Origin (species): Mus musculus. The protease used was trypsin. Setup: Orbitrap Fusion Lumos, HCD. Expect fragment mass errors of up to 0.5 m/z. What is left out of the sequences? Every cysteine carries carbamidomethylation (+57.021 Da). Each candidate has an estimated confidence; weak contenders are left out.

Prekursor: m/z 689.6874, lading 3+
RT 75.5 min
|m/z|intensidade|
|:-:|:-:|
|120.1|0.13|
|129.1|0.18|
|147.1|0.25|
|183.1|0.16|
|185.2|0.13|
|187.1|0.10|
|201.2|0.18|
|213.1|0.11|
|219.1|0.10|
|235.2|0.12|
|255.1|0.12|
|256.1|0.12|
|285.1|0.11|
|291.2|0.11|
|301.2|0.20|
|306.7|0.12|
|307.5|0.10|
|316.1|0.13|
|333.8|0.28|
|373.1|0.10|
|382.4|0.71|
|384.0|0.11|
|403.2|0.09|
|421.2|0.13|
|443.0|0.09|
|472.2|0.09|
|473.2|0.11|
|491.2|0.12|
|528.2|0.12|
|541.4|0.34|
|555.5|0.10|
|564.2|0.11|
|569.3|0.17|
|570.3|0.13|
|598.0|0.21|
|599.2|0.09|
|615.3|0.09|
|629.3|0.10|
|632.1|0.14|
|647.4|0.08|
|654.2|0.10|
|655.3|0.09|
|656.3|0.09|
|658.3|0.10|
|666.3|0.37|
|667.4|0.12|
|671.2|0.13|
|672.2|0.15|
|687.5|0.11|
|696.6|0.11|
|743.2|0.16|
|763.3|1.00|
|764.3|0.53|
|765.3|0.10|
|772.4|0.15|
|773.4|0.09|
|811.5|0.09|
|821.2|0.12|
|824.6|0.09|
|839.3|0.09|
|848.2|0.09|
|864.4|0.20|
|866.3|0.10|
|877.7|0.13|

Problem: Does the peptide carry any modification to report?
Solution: No, there is none to report.

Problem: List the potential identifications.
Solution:
1. FSVSPASPSSQQTPPPVTPR | confident, 99%

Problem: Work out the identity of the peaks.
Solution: [(255.1, "y2-NH3+"), (316.1, "b3-H2O+"), (373.1, "y3+"), (382.4, "y7++"), (421.2, "b4+"), (472.2, "y4+"), (569.3, "y5+"), (658.3, "b7-H2O+"), (666.3, "y6+"), (667.4, "y6+ isotope"), (696.6, "y13++"), (763.3, "y7+"), (764.3, "y7+ isotope"), (864.4, "y8+")]

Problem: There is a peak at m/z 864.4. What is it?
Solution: Ion: y8+. m/z: 864.4. Corresponds to the last 8 residues (TPPPVTPR), charge 1+.

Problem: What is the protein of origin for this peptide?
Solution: Dedicator of cytokinesis protein 1 (Dock1, Q8BUR4), residues 1755 to 1774.